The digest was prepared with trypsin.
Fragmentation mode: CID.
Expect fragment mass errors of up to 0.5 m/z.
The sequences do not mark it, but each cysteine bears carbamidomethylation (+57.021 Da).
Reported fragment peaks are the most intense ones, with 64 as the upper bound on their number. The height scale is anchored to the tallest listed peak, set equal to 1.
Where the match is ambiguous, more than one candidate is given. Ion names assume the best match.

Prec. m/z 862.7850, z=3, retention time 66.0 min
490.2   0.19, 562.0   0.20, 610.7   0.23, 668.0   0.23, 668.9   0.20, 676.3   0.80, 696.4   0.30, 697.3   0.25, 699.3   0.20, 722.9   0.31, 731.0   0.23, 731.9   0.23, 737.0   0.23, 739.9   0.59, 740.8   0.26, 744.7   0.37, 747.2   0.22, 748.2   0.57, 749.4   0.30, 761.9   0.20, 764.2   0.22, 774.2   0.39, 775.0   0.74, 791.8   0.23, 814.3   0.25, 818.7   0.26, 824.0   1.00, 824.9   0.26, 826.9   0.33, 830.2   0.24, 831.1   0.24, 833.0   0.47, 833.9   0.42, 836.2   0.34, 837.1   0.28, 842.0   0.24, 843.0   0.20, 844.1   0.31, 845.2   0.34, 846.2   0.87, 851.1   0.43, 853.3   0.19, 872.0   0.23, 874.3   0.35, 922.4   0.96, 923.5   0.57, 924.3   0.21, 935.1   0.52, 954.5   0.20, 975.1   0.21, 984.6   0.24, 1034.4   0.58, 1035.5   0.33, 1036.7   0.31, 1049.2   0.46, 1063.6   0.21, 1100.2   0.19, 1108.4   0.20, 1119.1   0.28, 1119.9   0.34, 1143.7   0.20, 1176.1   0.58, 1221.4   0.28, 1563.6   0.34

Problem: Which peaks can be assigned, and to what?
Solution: 490.2 -> y4 | 922.4 -> y8 | 1108.4 -> y10 +SV | 954.5 -> y18++ | 1119.1 -> y21++ +LTD | 1176.1 -> y22++ +I | 610.7 -> b11++ | 668.0 -> b12++ +D | 696.4 -> b13++ +G | 739.9 -> b14++ +S | 833.0 -> b16++ +SV | 935.1 -> b18++ +GF | 984.6 -> b19++ +V | 1049.2 -> b20++ +E | 814.3 -> b23+++ +TLE | 731.0 -> b14-H2O++ | 923.5 -> y8 13C

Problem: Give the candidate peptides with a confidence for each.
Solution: VHILTDGRDVLDGSSVGFVETLEK (confidence 99%)

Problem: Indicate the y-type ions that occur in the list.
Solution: y4, y8, y10, y18, y21 and y22.

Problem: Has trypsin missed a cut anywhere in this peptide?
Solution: 1: after R8.

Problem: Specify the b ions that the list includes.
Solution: b11, b12, b13, b14, b16, b18, b19, b20 and b23.